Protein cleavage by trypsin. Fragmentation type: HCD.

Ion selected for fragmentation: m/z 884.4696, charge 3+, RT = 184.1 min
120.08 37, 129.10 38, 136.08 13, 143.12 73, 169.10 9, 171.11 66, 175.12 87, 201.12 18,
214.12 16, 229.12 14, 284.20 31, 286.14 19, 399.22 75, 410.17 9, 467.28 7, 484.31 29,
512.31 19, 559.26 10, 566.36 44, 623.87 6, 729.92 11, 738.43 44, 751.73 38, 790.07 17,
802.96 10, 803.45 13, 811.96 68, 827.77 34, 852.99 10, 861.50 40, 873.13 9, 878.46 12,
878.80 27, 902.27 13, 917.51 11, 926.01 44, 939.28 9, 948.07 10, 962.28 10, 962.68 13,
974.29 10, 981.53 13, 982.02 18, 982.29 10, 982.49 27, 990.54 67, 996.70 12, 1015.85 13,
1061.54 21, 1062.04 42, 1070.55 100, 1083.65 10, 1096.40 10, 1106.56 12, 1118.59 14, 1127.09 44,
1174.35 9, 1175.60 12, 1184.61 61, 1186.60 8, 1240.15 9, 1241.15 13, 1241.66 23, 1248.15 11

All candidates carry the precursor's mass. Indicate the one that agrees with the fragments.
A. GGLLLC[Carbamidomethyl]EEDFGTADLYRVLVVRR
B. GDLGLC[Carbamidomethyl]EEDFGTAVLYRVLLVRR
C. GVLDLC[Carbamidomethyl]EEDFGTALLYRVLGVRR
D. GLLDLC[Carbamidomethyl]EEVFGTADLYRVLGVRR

Option D, GLLDLC[Carbamidomethyl]EEVFGTADLYRVLGVRR.

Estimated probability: 99%
Assigned peaks:
120.08 → immonium F
136.08 → immonium Y
143.12 → a(2)
171.11 → b(2)
175.12 → y(1)
201.12 → LD-CO internal
229.12 → LD internal
284.20 → b(3)
399.22 → b(4)
484.31 → a(5)
512.31 → b(5)
566.36 → y(9)++
623.87 → y(10)++
729.92 → y(13)-NH3++
738.43 → y(13)++
790.07 → y(20)+++
802.96 → y(14)-H2O++
803.45 → y(14)-NH3++
811.96 → y(14)++
827.77 → y(21)+++
852.99 → y(15)-NH3++
861.50 → y(15)++
878.46 → p-H2O+++
878.80 → p-NH3+++
917.51 → y(16)-NH3++
926.01 → y(16)++
981.53 → y(17)-H2O++
982.02 → y(17)-NH3++
990.54 → y(17)++
1061.54 → y(18)-H2O++
1062.04 → y(18)-NH3++
1070.55 → y(18)++
1118.59 → y(19)-NH3++
1127.09 → y(19)++
1175.60 → y(20)-H2O++
1184.61 → y(20)++
1241.15 → y(21)++
1241.66 → y(21)++ 13C